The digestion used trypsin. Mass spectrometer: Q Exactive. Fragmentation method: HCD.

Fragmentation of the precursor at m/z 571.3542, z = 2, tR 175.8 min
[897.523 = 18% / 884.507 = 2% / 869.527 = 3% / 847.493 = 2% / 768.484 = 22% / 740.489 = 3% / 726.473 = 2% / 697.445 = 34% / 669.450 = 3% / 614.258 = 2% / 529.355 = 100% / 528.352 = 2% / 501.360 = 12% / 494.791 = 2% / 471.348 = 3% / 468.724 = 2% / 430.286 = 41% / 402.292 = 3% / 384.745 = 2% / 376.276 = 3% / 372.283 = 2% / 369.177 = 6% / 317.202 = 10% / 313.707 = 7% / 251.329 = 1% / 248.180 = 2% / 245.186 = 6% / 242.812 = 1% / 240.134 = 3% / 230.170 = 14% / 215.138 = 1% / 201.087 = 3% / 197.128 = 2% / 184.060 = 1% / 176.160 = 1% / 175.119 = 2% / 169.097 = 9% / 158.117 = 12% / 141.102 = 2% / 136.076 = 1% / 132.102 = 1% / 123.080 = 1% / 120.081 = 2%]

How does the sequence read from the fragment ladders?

For the precursor at m/z 571.3542 in charge state 2+, the neutral mass is 1140.694 Da.

b series, read from the N-terminus, starting from a proton (1.007):
b1 317.202: +316.195 = S with the terminal +229.16
b2 430.286: +113.084 = L/I
b3 529.355: +99.069 = V
b5 697.445: +168.090 = a gap consistent with A + P
b6 768.484: +71.039 = A
b7 897.523: +129.039 = E
How far from the last b ion to MH+ minus water? 226.17 = possibly L/I + L/I

The steps fix [TMT6plex]-SLV[168.090]AE[226.17], where a mass stands for residues that they leave open. L is written for L/I.

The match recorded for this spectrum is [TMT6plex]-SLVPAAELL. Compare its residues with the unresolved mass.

168.090 Da is PA, whose residues add up to 168.090.
226.17 Da is LL, whose residues add up to 226.168.
The whole peptide comes to 1140.696 Da, against 1140.694 measured.

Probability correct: 99%
Ions assigned: y1 = 132.102, int. PA-CO = 141.102, int. PA = 169.097, int. VP = 197.128, int. AE = 201.087, tag ion = 230.170, int. PAA = 240.134, y2 = 245.186, b1 = 317.202, int. PAAE = 369.177, a2 = 402.292, b2 = 430.286, a3 = 501.360, b3 = 529.355, a5 = 669.450, b5 = 697.445, a6 = 740.489, b6 = 768.484, a7 = 869.527, b7 = 897.523